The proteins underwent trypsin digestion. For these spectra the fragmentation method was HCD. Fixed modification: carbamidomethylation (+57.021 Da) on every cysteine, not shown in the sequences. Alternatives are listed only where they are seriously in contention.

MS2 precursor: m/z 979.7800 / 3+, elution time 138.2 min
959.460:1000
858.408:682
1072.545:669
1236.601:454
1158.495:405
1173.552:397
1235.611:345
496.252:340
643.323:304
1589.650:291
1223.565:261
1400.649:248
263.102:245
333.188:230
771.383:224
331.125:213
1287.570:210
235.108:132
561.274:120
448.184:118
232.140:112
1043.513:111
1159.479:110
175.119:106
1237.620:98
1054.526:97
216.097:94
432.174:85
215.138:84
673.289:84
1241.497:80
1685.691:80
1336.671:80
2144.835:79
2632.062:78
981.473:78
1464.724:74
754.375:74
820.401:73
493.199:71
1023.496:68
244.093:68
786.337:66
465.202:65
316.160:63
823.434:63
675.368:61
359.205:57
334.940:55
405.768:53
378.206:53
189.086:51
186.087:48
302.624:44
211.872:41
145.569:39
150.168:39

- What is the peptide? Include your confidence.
  FN[Deamidated]TEFGGFEGATSGADLYLTSQFYTGR
Conf.: 0.95
Next best: nothing close

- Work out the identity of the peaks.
  175.119: y1; 189.086: int(TS); 215.138: int(LT); 216.097: int(SQ); 232.140: y2; 235.108: a2; 244.093: int(GAD); 263.102: b2; 316.160: y3-NH3; 331.125: int(SGAD); 333.188: y3; 378.206: int(YLT); 465.202: a4; 493.199: b4; 496.252: y4; 643.323: y5; 771.383: y6; 858.408: y7; 959.460: y8; 1054.526: y9-H2O; 1072.545: y9; 1158.495: b11; 1235.611: y10; 1241.497: b12-H2O; 1287.570: y24 2+; 1589.650: b16; 1685.691: b17-NH3

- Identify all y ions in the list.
  y1, y2, y3, y4, y5, y6, y7, y8, y9, y10 and y24.

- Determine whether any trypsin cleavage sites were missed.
  Zero missed sites.

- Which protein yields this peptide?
  Porin (B9G79_16030, A0A1Z3NC01, Bdellovibrio bacteriovorus), residues 107 to 133.